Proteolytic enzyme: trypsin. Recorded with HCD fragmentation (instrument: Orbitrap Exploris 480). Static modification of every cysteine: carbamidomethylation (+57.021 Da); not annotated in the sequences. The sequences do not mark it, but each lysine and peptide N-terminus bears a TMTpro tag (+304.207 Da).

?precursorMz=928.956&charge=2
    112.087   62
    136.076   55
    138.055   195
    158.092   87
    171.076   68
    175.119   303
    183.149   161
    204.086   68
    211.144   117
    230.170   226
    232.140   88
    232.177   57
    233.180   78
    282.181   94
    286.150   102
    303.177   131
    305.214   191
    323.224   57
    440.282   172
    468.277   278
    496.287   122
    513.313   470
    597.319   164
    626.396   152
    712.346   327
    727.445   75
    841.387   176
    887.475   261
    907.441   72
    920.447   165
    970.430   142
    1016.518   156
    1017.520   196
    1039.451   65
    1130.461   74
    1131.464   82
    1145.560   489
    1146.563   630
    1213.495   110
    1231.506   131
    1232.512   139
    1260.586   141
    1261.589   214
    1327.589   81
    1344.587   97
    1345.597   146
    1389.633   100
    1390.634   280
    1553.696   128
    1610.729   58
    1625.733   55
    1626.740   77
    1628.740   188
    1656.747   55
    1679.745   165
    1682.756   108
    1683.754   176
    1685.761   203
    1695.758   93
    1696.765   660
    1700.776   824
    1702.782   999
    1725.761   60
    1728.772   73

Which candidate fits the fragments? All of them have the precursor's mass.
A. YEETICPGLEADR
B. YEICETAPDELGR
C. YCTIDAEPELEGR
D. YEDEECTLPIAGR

Candidate D: YEDEECTLPIAGR.

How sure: 0.99
Peaks accounted for: 112.087 (immonium R-NH3), 136.076 (immonium Y), 158.092 (y1-NH3), 175.119 (y1), 232.140 (y2), 282.181 (int. PIA), 286.150 (y3-NH3), 303.177 (y3), 305.214 (cleaved tag), 440.282 (a1), 468.277 (b1), 496.287 (y5-NH3), 513.313 (y5), 597.319 (b2), 626.396 (y6), 712.346 (b3), 727.445 (y7), 841.387 (b4), 887.475 (y8), 920.447 (p-NH3(2+)), 970.430 (b5), 1016.518 (y9), 1017.520 (y9 iso1), 1130.461 (b6), 1131.464 (b6 iso1), 1145.560 (y10), 1146.563 (y10 iso1), 1213.495 (b7-H2O), 1231.506 (b7), 1232.512 (b7 iso1), 1260.586 (y11), 1261.589 (y11 iso1), 1344.587 (b8), 1345.597 (b8 iso1), 1389.633 (y12)